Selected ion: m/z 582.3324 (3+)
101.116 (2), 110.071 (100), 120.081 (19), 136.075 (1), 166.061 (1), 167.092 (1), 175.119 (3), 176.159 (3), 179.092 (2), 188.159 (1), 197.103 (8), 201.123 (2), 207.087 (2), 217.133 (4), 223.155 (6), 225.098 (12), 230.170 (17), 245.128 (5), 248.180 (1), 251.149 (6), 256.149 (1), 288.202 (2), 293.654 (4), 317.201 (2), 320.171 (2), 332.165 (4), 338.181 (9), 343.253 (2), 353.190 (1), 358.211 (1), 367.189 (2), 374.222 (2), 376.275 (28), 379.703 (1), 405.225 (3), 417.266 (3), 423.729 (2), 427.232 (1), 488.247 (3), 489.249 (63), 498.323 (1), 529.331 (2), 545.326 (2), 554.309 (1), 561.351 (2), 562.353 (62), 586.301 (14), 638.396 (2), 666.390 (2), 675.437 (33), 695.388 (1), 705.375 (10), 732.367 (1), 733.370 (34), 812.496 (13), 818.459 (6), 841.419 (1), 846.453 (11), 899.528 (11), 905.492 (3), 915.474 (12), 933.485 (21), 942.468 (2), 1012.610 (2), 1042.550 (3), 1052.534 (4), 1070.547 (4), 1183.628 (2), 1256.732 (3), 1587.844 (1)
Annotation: 110.071 is imm(H) | 120.081 is imm(F) | 197.103 is internal SH-CO | 201.123 is internal IS | 207.087 is internal SH-H2O | 217.133 is internal PF-CO | 223.155 is internal HL-CO | 225.098 is internal SH | 230.170 is whole tag | 245.128 is internal PF | 251.149 is internal HL | 317.201 is b1 | 320.171 is internal ISH-H2O | 338.181 is internal ISH | 358.211 is internal PFI | 374.222 is b2 | 376.275 is y1 | 489.249 is b3 | 545.326 is y2-NH3 | 562.353 is y2 | 586.301 is b4 | 675.437 is y3 | 695.388 is internal PFISHL | 705.375 is a5 | 733.370 is b5 | 812.496 is y4 | 818.459 is a6 | 846.453 is b6 | 899.528 is y5 | 905.492 is a7 | 915.474 is b7-H2O | 933.485 is b7 | 1012.610 is y6 | 1042.550 is a8 | 1052.534 is b8-H2O | 1070.547 is b8 | 1183.628 is b9 | 1256.732 is y8
Ranking:
#1 (+229.16)-SGDPFISHLWK(+229.16), probability 99%
Mods: a TMT 6/10/11-plex tag on the N-terminus and a TMT 6/10/11-plex tag on K11
Formula: C77[13C]8H127N17[15N]2O20
Precursor mass error: +2.3 ppm
Matched intensity: 90%
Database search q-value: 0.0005
Protein: Myosin motor domain-containing protein (NEMVEDRAFT_v1g4553, A7RUF9)
Location: 88-98
Residues the ladder does not order: none

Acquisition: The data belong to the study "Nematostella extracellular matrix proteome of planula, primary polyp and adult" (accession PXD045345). The sample analysed here came from Nematostella vectensis. Sample conditions: material: decellularized mesoglea (extracellular matrix). Proteins were cut into peptides with trypsin. MS used: Q Exactive.